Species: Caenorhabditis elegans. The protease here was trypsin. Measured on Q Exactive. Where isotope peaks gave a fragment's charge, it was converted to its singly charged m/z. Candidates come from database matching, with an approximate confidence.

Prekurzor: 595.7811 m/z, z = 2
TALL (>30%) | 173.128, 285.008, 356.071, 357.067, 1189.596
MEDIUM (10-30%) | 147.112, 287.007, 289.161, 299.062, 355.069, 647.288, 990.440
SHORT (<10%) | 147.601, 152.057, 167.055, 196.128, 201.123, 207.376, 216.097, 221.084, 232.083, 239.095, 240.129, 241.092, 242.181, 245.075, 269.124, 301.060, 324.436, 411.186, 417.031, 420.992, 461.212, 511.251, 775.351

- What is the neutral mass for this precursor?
  Taking the proton mass 1.00728 off the m/z and then multiplying by 2 gives 1189.548 Da.

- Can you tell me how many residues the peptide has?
  Peptide length = 10 residues.

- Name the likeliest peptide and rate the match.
  SLSQQWGDNR
Estimated confidence: 0.99
Other contenders: none close

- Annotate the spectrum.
  173.13: a2+; 201.12: b2+; 289.16: y2+; 461.21: y4+; 647.29: y5+; 775.35: y6+; 990.44: y8+

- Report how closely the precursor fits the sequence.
  Calculation gives m/z 595.7811, hence an error of 0.0 ppm.

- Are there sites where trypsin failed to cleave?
  No missed sites.

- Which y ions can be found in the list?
  y2, y4, y5, y6 and y8.